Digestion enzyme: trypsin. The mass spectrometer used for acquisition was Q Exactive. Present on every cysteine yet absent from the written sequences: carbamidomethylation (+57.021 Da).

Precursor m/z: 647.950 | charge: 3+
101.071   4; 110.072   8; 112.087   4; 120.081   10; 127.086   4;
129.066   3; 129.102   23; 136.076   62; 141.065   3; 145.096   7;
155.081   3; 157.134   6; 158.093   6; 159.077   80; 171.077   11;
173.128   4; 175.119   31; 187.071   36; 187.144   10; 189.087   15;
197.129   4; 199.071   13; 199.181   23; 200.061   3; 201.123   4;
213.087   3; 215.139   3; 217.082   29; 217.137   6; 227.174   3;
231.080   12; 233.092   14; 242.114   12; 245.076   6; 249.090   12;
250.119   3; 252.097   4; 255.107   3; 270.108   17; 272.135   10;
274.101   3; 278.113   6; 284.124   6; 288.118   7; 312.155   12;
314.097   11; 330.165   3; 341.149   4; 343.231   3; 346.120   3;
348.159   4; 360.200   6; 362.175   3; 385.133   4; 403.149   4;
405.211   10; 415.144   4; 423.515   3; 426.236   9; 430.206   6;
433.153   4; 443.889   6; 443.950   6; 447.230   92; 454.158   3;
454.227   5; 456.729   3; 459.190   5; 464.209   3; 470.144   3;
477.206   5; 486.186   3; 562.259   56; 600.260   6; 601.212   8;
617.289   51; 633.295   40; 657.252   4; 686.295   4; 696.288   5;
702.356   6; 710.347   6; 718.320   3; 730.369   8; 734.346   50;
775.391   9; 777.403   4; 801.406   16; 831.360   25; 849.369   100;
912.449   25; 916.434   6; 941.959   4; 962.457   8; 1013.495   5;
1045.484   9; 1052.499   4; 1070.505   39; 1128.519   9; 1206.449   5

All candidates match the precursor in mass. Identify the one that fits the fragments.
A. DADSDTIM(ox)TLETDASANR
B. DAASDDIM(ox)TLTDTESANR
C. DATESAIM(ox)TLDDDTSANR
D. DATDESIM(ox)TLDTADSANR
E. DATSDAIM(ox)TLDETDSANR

Choice D (DATDESIM(ox)TLDTADSANR).

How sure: 0.99
Peak annotations:
* 175.119 = y(1)
* 360.200 = y(3)
* 447.230 = y(4)
* 562.259 = y(5)
* 633.295 = y(6)
* 734.346 = y(7)
* 849.369 = y(8)
* 962.457 = y(9)
* 187.071 = b(2)
* 288.118 = b(3)
* 403.149 = b(4)
* 158.093 = y(1)-17
* 272.135 = y(2)-17
* 430.206 = y(4)-17
* 831.360 = y(8)-18
* 1045.484 = y(10)-18
* 270.108 = b(3)-18
* 385.133 = b(4)-18
* 601.212 = b(6)-18
* 159.077 = a(2)
* 173.128 = internal-SI-28
* 187.144 = internal-TL-28
* 189.087 = internal-TD-28
* 197.129 = internal-TL-18
* 199.071 = internal-TD-18
* 201.123 = internal-SI
* 215.139 = internal-TL
* 217.082 = internal-TD
* 231.080 = internal-M(ox)T-18
* 245.076 = internal-DE
* 249.090 = internal-M(ox)T
* 312.155 = internal-ESI-18
* 330.165 = internal-ESI
* 348.159 = internal-SIM(ox)
* 362.175 = internal-IM(ox)T
* 477.206 = internal-ESIM(ox)
* 112.087 = imm(R-17)
Another precursor seems to contribute: LIGPDALPDTER, charge 2, m/z 648.84; its peaks: b(2) 227.174, y(3) 405.211, y(5) 617.289, y(6) 730.369, y(7) 801.406, y(8) 916.434, y(9) 1013.495